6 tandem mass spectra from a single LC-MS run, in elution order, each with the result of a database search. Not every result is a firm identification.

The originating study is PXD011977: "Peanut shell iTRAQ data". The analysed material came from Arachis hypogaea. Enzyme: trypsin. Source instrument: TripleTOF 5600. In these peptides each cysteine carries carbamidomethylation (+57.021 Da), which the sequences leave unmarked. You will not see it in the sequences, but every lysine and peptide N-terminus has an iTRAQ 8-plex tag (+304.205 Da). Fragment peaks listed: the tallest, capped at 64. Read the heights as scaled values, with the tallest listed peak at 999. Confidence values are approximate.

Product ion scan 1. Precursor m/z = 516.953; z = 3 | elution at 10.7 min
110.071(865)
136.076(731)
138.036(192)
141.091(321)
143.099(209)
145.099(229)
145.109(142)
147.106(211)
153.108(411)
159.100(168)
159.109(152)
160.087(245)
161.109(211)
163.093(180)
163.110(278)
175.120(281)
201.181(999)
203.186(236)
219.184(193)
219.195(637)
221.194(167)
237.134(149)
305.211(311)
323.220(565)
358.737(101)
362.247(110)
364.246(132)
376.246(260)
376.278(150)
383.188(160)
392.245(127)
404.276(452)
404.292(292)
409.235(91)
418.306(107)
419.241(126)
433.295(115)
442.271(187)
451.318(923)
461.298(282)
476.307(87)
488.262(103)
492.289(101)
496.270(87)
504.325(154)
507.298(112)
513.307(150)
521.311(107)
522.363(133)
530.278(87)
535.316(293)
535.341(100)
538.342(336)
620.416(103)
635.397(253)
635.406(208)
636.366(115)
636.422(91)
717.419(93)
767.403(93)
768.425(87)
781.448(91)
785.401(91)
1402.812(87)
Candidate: VMYSEPSK - fairly confident, 85%
Theoretical neutral mass: 1547.8479 Da
Measured neutral mass: 1547.837 Da
Order not fixed by the main ion series: Y3-S4
Fragment annotation:
110.071(865) [n/a]
136.076(731) [imm. Y]
138.036(192) [n/a]
141.091(321) [n/a]
143.099(209) [n/a]
145.099(229) [n/a]
145.109(142) [n/a]
147.106(211) [n/a]
153.108(411) [n/a]
159.100(168) [n/a]
159.109(152) [n/a]
160.087(245) [n/a]
161.109(211) [n/a]
163.093(180) [n/a]
163.110(278) [n/a]
175.120(281) [n/a]
201.181(999) [n/a]
203.186(236) [n/a]
219.184(193) [n/a]
219.195(637) [n/a]
221.194(167) [n/a]
237.134(149) [n/a]
305.211(311) [tag ion]
323.220(565) [n/a]
358.737(101) [n/a]
362.247(110) [n/a]
364.246(132) [n/a]
376.246(260) [n/a]
376.278(150) [a1]
383.188(160) [n/a]
392.245(127) [n/a]
404.276(452) [b1]
404.292(292) [n/a]
409.235(91) [n/a]
418.306(107) [n/a]
419.241(126) [n/a]
433.295(115) [n/a]
442.271(187) [n/a]
451.318(923) [y1]
461.298(282) [n/a]
476.307(87) [n/a]
488.262(103) [n/a]
492.289(101) [n/a]
496.270(87) [n/a]
504.325(154) [n/a]
507.298(112) [n/a]
513.307(150) [n/a]
521.311(107) [y2-NH3]
522.363(133) [n/a]
530.278(87) [n/a]
535.316(293) [b2]
535.341(100) [n/a]
538.342(336) [y2]
620.416(103) [n/a]
635.397(253) [n/a]
635.406(208) [y3]
636.366(115) [n/a]
636.422(91) [n/a]
717.419(93) [n/a]
767.403(93) [b4-H2O]
768.425(87) [n/a]
781.448(91) [n/a]
785.401(91) [b4]
1402.812(87) [n/a]

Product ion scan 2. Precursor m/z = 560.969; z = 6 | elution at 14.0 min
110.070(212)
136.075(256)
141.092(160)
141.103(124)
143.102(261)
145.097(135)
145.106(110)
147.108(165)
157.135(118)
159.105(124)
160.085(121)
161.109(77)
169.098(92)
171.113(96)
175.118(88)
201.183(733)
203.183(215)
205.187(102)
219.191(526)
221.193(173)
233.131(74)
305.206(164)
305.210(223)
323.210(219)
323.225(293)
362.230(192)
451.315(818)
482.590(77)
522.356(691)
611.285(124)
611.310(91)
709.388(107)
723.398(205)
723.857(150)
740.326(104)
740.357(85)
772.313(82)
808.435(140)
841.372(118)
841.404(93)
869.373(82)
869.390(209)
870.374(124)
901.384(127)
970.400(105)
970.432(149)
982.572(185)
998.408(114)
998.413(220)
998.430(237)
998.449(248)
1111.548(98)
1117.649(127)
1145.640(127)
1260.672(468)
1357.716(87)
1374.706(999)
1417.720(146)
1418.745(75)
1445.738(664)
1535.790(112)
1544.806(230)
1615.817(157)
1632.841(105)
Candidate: unassigned
Measured neutral mass: 3359.770 Da

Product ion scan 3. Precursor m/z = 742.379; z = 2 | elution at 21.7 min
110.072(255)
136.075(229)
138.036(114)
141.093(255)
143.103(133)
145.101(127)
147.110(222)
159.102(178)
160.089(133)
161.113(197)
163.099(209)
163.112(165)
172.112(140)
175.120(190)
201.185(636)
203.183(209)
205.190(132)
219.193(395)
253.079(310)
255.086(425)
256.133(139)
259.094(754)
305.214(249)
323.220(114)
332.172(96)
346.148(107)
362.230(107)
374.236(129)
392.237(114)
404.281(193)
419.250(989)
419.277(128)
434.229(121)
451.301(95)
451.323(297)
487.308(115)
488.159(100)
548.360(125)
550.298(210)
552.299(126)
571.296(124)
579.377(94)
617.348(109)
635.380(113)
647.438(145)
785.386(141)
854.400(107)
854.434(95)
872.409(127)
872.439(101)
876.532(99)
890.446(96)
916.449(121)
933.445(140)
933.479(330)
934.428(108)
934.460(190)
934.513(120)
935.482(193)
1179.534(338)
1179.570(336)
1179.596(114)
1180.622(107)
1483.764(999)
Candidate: none found
Measured neutral mass: 1482.743 Da

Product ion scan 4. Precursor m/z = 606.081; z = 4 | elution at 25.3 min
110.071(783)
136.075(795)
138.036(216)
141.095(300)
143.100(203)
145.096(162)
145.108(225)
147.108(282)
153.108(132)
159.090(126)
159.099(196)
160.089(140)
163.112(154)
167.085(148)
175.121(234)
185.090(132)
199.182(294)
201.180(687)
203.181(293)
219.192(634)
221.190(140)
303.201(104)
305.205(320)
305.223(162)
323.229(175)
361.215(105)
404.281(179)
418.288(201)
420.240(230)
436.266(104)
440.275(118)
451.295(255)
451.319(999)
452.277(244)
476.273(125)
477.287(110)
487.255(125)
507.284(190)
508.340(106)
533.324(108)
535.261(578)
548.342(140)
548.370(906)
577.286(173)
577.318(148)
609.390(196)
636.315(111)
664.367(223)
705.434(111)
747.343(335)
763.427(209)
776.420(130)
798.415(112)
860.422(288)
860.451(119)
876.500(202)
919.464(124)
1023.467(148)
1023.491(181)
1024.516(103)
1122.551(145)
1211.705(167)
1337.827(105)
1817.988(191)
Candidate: no peptide assigned
Measured neutral mass: 2420.295 Da

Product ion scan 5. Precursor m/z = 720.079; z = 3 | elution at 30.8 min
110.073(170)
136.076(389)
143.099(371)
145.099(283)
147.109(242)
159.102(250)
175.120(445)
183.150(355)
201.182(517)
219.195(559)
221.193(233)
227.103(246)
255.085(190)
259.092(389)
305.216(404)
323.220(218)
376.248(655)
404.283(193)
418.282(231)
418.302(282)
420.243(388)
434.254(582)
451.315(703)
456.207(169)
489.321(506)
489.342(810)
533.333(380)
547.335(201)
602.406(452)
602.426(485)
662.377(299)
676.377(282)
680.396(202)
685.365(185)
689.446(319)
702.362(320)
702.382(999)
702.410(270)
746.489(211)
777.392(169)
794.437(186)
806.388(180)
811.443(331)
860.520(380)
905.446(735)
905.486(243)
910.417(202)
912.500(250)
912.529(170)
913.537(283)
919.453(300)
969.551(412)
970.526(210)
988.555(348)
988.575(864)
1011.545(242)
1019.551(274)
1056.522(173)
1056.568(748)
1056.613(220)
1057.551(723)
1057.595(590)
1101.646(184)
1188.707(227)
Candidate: unassigned
Measured neutral mass: 2157.215 Da
A peptide near this m/z would explain some peaks: ALLSGNQISGPIPESLTR (3+, m/z 719.74): y1 175.12, b4 689.45, y6 702.38, b6 860.52, b7 988.58, y10 1056.57

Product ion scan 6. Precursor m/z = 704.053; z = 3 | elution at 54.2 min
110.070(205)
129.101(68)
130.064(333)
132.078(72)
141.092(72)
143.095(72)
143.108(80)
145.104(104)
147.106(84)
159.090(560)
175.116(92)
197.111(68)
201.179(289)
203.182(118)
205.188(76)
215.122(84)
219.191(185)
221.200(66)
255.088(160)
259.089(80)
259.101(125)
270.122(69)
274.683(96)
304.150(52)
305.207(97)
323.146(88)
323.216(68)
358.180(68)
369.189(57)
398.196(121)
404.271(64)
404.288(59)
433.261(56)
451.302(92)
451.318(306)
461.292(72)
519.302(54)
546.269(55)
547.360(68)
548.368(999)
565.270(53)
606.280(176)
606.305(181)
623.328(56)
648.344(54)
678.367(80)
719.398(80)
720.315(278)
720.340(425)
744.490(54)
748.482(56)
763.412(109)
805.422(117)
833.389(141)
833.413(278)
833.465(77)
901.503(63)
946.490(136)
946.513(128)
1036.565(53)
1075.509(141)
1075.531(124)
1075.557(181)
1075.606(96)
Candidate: VNPEAGFGSSNTPPK - doubtful, 35%
Measured neutral mass: 2109.137 Da
Fragment annotation:
110.070(205) [n/a]
129.101(68) [n/a]
130.064(333) [n/a]
132.078(72) [n/a]
141.092(72) [n/a]
143.095(72) [n/a]
143.108(80) [n/a]
145.104(104) [n/a]
147.106(84) [n/a]
159.090(560) [n/a]
175.116(92) [n/a]
197.111(68) [n/a]
201.179(289) [n/a]
203.182(118) [n/a]
205.188(76) [n/a]
215.122(84) [n/a]
219.191(185) [n/a]
221.200(66) [n/a]
255.088(160) [n/a]
259.089(80) [n/a]
259.101(125) [n/a]
270.122(69) [n/a]
274.683(96) [n/a]
304.150(52) [n/a]
305.207(97) [n/a]
323.146(88) [n/a]
323.216(68) [y3 2+]
358.180(68) [n/a]
369.189(57) [n/a]
398.196(121) [n/a]
404.271(64) [n/a]
404.288(59) [b1]
433.261(56) [n/a]
451.302(92) [n/a]
451.318(306) [y1]
461.292(72) [n/a]
519.302(54) [n/a]
546.269(55) [n/a]
547.360(68) [n/a]
548.368(999) [y2]
565.270(53) [n/a]
606.280(176) [n/a]
606.305(181) [n/a]
623.328(56) [n/a]
648.344(54) [y10 2+]
678.367(80) [n/a]
719.398(80) [n/a]
720.315(278) [n/a]
720.340(425) [n/a]
744.490(54) [n/a]
748.482(56) [n/a]
763.412(109) [n/a]
805.422(117) [n/a]
833.389(141) [n/a]
833.413(278) [n/a]
833.465(77) [n/a]
901.503(63) [n/a]
946.490(136) [n/a]
946.513(128) [n/a]
1036.565(53) [n/a]
1075.509(141) [n/a]
1075.531(124) [n/a]
1075.557(181) [n/a]
1075.606(96) [n/a]